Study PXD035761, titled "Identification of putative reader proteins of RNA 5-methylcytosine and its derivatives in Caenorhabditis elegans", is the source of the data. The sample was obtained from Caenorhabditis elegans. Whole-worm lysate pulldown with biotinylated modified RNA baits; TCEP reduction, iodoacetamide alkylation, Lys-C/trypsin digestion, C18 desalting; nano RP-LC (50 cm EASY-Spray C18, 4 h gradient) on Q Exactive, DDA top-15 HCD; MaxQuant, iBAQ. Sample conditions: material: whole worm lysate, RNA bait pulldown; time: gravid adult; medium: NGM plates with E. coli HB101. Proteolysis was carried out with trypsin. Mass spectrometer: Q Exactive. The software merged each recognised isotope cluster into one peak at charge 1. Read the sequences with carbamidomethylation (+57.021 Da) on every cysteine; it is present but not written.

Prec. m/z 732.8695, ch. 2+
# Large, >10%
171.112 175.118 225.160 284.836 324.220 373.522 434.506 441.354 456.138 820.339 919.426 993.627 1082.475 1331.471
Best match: VAVIYVGESQEDR, very likely
Mods: none | Precursor error: -0.8 ppm | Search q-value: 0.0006 | From protein: Rap-GAP domain-containing protein (hgap-1, V6CLC2) | Species: Caenorhabditis elegans | Stretches of unproven order: V1-A2, V3-I4, Y5-V6, G7-D12
Identified fragments:
171.11 b2
175.12 y1
820.34 y7
1082.48 y9